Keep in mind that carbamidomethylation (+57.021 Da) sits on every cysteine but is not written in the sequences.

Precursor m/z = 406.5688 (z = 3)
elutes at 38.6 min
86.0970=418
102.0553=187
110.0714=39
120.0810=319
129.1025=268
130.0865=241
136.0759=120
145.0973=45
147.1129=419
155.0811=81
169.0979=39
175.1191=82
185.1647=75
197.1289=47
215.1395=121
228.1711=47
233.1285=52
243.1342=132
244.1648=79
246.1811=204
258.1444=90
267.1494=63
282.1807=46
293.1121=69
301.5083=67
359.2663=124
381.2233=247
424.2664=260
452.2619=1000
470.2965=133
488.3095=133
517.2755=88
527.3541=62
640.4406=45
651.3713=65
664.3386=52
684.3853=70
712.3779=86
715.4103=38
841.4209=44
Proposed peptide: ELRAPYELVK (confidence 0.50) or ELRAPYEIVK (confidence 0.50)
These differ only by I and L, which have the same mass.
Peak identities, taking the likeliest candidate: imm(L/I) = 86.10; a1 = 102.06; y1-H2O = 129.10; y1-NH3 = 130.09; imm(Y) = 136.08; y1 = 147.11; internal-AP = 169.10; a2 = 215.14; y2-H2O = 228.17; b2 = 243.13; y2 = 246.18; internal-YE = 293.11; y3 = 359.27; b3-H2O = 381.22; b4-H2O = 452.26; y4-H2O = 470.30; y4 = 488.31; y5 = 651.37; b6-H2O = 712.38; b7-H2O = 841.42

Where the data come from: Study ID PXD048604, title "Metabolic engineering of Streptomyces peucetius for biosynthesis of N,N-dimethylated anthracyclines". Sample organism: Streptomyces peucetius subsp. caesius. The protein sample was treated with trypsin for digestion. Acquisition details: instrument Q Exactive HF, fragmentation HCD.